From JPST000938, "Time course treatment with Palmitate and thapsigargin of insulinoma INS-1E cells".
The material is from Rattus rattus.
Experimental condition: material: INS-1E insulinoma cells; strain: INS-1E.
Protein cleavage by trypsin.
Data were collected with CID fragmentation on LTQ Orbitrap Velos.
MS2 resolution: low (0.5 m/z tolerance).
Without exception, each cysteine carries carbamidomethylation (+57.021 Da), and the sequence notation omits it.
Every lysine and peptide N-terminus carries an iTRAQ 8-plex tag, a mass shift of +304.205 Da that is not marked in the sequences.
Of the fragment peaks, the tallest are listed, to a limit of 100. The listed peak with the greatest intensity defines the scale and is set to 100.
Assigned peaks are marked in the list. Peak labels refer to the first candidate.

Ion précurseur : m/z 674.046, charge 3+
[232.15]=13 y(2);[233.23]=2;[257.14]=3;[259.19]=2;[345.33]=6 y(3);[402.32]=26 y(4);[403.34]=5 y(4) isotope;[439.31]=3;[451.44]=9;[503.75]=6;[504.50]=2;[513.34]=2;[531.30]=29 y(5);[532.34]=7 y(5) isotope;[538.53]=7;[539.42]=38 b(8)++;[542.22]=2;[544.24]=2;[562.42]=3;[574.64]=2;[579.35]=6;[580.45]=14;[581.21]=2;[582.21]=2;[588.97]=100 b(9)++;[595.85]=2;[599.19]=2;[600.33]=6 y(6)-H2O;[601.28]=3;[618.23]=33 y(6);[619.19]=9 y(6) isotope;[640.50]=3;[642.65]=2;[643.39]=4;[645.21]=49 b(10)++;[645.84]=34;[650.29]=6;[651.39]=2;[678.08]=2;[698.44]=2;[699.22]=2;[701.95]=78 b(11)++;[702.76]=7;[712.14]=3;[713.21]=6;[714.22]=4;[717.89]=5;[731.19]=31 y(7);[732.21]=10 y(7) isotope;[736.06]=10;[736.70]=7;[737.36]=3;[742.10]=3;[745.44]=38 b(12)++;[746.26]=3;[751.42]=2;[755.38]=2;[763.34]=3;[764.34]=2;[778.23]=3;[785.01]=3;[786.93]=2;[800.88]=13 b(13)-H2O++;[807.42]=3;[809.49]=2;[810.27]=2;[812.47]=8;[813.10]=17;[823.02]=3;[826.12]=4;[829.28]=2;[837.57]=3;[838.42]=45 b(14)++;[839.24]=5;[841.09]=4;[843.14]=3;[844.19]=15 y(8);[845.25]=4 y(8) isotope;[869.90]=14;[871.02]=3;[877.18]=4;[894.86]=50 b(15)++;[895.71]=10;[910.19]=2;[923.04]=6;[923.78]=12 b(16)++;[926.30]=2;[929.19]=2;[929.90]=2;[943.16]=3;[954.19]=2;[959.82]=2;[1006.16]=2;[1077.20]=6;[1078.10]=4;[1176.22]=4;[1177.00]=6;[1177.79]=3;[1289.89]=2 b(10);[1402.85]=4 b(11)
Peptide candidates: {"SADSLVEAVLISEGLGR": "99%"}
Modified residues: only the fixed ones; Molecular formula: C80[13C]7H150N23[15N]O30; Calculated monoisotopic mass: 2019.1155 Da; Share of listed intensity explained: 65%; Backbone bonds with an ion: 9 of 16; Observed mass: 2019.116 Da; Residues whose order the peaks leave open: S1-A8